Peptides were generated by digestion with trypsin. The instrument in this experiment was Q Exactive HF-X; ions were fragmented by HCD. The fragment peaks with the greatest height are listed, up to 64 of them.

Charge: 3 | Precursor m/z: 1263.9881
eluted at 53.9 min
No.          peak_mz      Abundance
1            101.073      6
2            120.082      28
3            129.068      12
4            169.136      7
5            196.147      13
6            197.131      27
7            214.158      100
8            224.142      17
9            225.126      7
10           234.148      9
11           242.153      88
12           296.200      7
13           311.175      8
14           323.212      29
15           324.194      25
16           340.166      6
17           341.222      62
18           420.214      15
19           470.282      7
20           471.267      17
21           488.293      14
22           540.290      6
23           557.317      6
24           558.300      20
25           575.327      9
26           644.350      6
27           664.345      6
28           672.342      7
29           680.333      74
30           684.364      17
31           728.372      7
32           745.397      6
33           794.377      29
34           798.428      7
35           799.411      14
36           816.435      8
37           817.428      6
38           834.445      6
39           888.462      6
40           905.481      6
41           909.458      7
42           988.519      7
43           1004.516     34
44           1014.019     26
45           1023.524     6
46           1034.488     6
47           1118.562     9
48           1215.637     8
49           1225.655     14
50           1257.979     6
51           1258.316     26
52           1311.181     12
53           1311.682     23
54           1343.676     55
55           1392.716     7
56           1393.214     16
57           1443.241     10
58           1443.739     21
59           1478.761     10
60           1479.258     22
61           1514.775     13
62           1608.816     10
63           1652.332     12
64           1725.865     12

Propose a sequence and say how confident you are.
QIVFSSTAATYGNPVNIPIKETDPQNPINPYGESK
Confidence: 99%

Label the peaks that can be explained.
214.16  a2
242.15  b2
680.33  y6
341.22  b3
1343.68  y12
1004.52  y9
794.38  y7
323.21  b3-H2O
120.08  F immonium
197.13  internal-PV
1014.02  y18 2+
1258.32  parent-NH3 3+
324.19  b3-NH3
1311.68  y24 2+ 13C
1479.26  y27 2+ 13C
1443.74  y26 2+ 13C
558.30  b5-NH3
471.27  b4-NH3
224.14  b2-H2O
684.36  internal-PIKETD
1393.21  y25 2+ 13C
420.21  y4
1225.66  y22 2+
488.29  b4
1311.18  y24 2+
1443.24  y26 2+
1478.76  y27 2+
234.15  y2
1118.56  y10
575.33  b5
816.44  b8-H2O
1215.64  b23-NH3 2+
311.18  internal-NPV
1392.72  y25 2+
169.14  internal-PV-CO
225.13  b2-NH3
672.34  y12 2+
470.28  b4-H2O
988.52  b10-H2O
664.35  internal-PQNPIN
1257.98  parent-H2O 3+
834.45  b8
557.32  b5-H2O
101.07  a1
745.40  b7-H2O
905.48  b9
340.17  internal-PQN
644.35  b6-H2O
888.46  b9-NH3

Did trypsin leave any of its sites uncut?
1, namely after K20.